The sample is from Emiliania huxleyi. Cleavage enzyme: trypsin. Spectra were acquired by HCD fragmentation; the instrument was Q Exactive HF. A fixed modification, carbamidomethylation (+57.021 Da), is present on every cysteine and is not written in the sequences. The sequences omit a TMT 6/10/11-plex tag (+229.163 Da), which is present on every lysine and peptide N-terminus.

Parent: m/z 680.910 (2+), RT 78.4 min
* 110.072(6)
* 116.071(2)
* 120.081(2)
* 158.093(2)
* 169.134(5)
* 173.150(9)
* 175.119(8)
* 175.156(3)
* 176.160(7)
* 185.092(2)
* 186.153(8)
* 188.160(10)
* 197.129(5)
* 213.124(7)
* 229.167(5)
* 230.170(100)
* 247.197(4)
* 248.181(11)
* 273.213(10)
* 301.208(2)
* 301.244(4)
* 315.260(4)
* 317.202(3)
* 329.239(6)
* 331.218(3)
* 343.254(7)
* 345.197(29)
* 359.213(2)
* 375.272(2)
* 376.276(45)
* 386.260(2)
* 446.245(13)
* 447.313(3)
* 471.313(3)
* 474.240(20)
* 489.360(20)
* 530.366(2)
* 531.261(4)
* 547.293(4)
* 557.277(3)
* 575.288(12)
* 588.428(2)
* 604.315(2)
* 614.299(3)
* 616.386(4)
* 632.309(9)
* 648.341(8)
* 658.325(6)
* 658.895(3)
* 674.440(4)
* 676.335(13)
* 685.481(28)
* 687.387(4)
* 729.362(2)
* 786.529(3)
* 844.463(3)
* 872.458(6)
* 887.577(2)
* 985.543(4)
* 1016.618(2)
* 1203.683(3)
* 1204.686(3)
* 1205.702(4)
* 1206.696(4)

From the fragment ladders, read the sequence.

Precursor at m/z 680.910 and 2+, hence neutral mass 1359.805 Da.

For the y series, read from the C-terminus and start from water plus a proton (19.018):
y1 376.276: +357.258 = K(+229.16)
y2 489.360: +113.084 = L/I
y3 588.428: +99.068 = V
y4 685.481: +97.053 = P
y5 786.529: +101.048 = T
y6 887.577: +101.048 = T
y7 1016.618: +129.041 = E
What is left from the last y ion to MH+: 344.19 = D with the terminal +229.16

b series, reading in from the N-terminus, initial value a proton (1.007):
b1 345.197: +344.190 = D with the terminal +229.16
b2 474.240: +129.043 = E
b3 575.288: +101.048 = T
b4 676.335: +101.047 = T
b6 872.458: +196.123 = a gap, perhaps P + V
b7 985.543: +113.085 = L/I
What remains between the final b ion and the whole peptide (MH+, less water)? 357.26 = K(+229.16)

The peptide assignment is DETTPVLK, for which the calculated mass is 1359.802 Da. The ladders do not distinguish L from I.

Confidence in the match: 99%
Peaks accounted for: internal-PV-28 at 169.134, internal-PV at 197.129, whole tag at 230.170, a1 at 317.202, b1 at 345.197, y1 at 376.276, a2 at 446.245, b2 at 474.240, y2 at 489.360, a3 at 547.293, b3-18 at 557.277, b3 at 575.288, y3 at 588.428, a4 at 648.341, b4-18 at 658.325, b4 at 676.335, y4 at 685.481, y5 at 786.529, a6 at 844.463, b6 at 872.458, y6 at 887.577, b7 at 985.543, y7 at 1016.618